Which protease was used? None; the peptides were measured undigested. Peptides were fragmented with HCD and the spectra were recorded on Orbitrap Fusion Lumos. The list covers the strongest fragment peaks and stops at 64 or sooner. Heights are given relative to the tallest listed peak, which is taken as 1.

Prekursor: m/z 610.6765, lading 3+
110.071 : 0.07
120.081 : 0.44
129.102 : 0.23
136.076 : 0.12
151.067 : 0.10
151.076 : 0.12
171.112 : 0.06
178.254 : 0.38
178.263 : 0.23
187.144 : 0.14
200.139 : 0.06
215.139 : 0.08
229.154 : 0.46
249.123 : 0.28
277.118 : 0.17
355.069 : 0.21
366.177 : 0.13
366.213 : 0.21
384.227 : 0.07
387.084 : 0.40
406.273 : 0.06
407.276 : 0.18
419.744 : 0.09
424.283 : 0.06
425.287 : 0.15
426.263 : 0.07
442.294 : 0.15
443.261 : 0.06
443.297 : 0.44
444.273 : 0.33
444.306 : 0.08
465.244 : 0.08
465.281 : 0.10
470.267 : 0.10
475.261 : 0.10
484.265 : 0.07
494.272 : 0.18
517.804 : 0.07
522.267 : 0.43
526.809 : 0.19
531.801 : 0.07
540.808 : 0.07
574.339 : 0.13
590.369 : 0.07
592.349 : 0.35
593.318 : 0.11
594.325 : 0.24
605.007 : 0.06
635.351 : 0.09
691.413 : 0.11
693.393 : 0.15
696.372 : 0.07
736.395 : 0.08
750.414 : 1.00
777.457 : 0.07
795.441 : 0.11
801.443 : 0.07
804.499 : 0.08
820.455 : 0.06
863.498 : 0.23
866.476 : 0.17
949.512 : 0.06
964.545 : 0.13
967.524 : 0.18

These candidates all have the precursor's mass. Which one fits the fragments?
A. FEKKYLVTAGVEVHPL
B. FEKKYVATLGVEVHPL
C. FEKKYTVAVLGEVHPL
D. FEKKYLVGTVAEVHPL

Candidate B. The counts of b and y ions that match are 11 for A, 17 for B, 11 for C and 8 for D.

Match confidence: firm
Ions assigned:
110.071  H immonium
120.081  F immonium
136.076  Y immonium
171.112  int. VA
187.144  int. TL-CO
215.139  int. TL
229.154  y2
249.123  a2
277.118  b2
366.177  int. EVH
366.213  y3
465.244  int. VEVH
465.281  y4
475.261  b8-H2O++
484.265  b8++
531.801  b9-H2O++
540.808  b9++
594.325  y5
605.007  parent-NH3+++
693.393  y6
696.372  b5
750.414  y7
777.457  y14++
795.441  b6
801.443  b14++
863.498  y8
866.476  b7
949.512  b8-H2O
964.545  y9
967.524  b8